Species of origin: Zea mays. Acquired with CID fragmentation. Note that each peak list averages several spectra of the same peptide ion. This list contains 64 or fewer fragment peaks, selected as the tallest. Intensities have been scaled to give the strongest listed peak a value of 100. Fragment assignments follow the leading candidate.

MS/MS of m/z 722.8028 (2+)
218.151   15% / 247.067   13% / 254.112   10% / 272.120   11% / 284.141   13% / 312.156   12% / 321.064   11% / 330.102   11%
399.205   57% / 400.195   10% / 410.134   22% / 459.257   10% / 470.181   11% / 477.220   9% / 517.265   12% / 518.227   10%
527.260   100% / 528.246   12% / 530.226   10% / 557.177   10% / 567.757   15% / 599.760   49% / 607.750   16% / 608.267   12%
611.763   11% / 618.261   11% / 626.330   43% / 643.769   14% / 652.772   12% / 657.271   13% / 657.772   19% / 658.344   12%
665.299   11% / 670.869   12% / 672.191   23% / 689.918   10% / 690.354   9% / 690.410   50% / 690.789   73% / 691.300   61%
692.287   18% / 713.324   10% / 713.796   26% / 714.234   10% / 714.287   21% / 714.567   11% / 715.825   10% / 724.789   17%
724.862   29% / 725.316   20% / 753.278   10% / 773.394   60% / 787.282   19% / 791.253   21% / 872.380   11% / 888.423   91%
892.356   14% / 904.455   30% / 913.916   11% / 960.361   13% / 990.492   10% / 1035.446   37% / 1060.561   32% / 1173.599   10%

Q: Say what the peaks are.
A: y4 527.26, y7 888.42, prec-CH4SO(2+) 690.79, prec-CH4SO(2+)+i 691.30, y6 773.39, y3 399.21, y9(2+) 599.76, y5 626.33, y8 1035.45, prec-H2O(2+) 713.80, b5 672.19, b3 410.13, prec-NH3(2+) 714.29, y10(2+)+i 657.77, y9-CH4SO(2+) 567.76, b2 247.07, y10(2+) 657.27, b4 557.18, y8(2+) 518.23

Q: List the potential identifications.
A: MDYM[Oxidation]DFVQSHR, near certain

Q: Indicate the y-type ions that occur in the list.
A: y3, y4, y5, y6, y7, y8, y9 and y10.

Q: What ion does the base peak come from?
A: m/z 527.260 = y4; the last 4 residues (QSHR), charge 1+.

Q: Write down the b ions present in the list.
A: b2, b3, b4 and b5.